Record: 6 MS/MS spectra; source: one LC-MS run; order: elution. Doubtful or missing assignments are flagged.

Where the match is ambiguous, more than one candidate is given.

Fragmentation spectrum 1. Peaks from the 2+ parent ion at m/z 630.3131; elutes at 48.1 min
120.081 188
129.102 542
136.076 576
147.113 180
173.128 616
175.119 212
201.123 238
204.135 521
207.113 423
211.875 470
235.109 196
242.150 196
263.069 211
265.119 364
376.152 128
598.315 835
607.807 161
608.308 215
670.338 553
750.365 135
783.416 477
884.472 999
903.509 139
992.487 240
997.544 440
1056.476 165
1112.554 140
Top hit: no peptide assigned
Precursor neutral mass: 1258.612 Da

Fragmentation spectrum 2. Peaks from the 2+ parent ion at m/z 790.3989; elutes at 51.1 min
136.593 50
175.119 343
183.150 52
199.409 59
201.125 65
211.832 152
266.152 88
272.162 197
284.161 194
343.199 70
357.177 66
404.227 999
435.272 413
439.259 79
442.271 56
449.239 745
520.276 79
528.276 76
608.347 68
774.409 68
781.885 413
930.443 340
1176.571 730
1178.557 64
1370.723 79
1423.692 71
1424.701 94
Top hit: RELEWLYADTGAR (confidence 0.85)
PTMs: none
Chemical formula: C70H106N20O22
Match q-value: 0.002
Protein match: ATP-dependent RNA helicase, DEAD/DEAH box family (BruAb1_0121, Q57FP7)
Precursor neutral mass: 1578.783 Da
Ion assignments: 175.119: y1 | 404.227: y4 | 1423.692: y12 | 528.276: b4 | 1176.571: b9 | 781.885: prec-NH3^2 | 1424.701: y12 M+1

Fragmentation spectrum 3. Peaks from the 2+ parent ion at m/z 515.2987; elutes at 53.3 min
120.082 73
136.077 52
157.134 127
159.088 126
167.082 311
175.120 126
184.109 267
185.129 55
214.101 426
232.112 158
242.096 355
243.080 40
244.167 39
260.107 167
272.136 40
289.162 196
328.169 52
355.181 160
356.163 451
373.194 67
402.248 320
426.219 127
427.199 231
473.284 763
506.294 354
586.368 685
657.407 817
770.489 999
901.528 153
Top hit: no confident match
Precursor neutral mass: 1028.583 Da

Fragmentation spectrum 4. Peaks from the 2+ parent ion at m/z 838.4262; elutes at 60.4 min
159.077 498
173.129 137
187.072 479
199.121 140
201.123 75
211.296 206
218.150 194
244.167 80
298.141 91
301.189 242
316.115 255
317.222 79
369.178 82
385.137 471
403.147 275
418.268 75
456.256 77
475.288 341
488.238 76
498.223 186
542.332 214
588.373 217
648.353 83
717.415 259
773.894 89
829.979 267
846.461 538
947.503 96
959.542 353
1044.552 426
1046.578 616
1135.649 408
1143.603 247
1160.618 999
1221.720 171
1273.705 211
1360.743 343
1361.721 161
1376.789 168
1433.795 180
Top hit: EDASINLQAVVEMTR (confidence 0.60)
Precursor neutral mass: 1674.838 Da
Ion assignments: 1046.578: y9 | 1160.618: y10 | 1273.705: y11 | 1360.743: y12 | 773.894: y14^2 | 316.115: b3 | 403.147: b4 | 1143.603: y10-NH3 | 385.137: b4-H2O | 498.223: b5-H2O

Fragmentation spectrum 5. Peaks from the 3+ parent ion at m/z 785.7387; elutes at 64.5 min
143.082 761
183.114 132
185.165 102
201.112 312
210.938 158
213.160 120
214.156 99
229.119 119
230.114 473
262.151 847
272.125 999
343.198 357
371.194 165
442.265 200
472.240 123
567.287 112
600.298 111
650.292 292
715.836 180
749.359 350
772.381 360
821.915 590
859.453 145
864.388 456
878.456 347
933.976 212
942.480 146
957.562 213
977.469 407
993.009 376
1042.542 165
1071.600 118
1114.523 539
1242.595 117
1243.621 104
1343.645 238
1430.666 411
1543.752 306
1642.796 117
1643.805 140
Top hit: unidentified
Precursor neutral mass: 2354.194 Da

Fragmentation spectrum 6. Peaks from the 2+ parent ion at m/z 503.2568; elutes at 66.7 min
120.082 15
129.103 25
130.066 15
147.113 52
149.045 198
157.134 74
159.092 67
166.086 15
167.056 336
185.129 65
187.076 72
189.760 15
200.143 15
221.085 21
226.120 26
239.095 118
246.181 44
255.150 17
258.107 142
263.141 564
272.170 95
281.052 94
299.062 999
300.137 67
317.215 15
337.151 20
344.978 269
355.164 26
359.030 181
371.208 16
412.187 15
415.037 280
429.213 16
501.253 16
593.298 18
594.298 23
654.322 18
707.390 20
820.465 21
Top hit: WLEAATAPF (confidence 0.50)
Precursor neutral mass: 1004.499 Da
Ion assignments: 166.086: y1 | 263.141: y2 | 429.213: b3 | 654.322: b6-H2O | 120.082: immonium F | 159.092: immonium W

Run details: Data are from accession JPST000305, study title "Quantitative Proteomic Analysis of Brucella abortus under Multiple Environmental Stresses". The biological source of the sample is Brucella abortus. Brucella abortus was exposed for 3 h to seven single stresses (serum, nutrient starvation, acid/heat/salt/osmotic, peroxide/nitric oxide, oxygen deficiency, iron limitation, polymyxin B) and a combined multi-stress, then compared with a control grown in tryptic soy broth. Label-free proteomics quantified the proteome changes, with two biological and two technical replicates per condition. Sample conditions: strain: 104-M; material: cells. Proteolytic enzyme: trypsin. Data were collected on Q Exactive.